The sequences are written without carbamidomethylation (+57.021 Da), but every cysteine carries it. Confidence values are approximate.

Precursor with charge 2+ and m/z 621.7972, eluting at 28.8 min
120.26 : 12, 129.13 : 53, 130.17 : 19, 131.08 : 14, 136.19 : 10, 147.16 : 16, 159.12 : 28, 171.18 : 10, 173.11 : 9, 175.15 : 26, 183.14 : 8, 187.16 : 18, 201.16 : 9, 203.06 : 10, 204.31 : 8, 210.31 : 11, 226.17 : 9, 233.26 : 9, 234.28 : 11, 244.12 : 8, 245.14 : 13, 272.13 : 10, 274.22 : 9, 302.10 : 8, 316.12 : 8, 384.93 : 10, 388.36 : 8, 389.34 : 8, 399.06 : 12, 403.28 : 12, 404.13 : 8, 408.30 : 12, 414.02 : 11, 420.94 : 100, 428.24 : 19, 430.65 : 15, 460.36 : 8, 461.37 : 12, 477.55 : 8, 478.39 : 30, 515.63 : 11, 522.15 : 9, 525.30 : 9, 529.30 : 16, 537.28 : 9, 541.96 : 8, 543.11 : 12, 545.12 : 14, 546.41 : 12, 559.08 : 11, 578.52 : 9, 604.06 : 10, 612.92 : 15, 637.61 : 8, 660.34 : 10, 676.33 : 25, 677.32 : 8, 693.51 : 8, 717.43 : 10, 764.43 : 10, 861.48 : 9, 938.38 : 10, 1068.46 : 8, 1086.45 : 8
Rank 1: SAEDFFTGGRR (prob. 0.99)
Modifications: none
Theoretical neutral mass: 1241.5789 Da
Bond coverage: 8 of 10
Protein: Sodium/iodide cotransporter (SLC5A5, Q92911)
Organism: Homo sapiens
Measured neutral mass: 1241.580 Da
Residues whose order the peaks leave open: T7-G8, G9-R10
Identified fragments: [(175.15, "y1 +R"), (388.36, "y3 +GR"), (546.41, "y5 +TG"), (693.51, "y6 +F"), (420.94, "y7^2 +F"), (478.39, "y8^2 +D"), (543.11, "y9^2 +E"), (578.52, "y10^2 +A"), (159.12, "b2 +SA"), (403.28, "b4 +ED"), (1068.46, "b10"), (529.30, "y5-NH3"), (612.92, "precursor-H2O^2"), (120.26, "immonium F")]

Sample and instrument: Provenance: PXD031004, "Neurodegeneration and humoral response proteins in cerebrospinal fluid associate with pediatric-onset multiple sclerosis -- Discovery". Source species: Homo sapiens. Conditions of this sample: material: cerebrospinal fluid; time: first demyelinating attack. The protease used was trypsin. Which instrument? Orbitrap Fusion. Fragment tolerance: 0.5 m/z.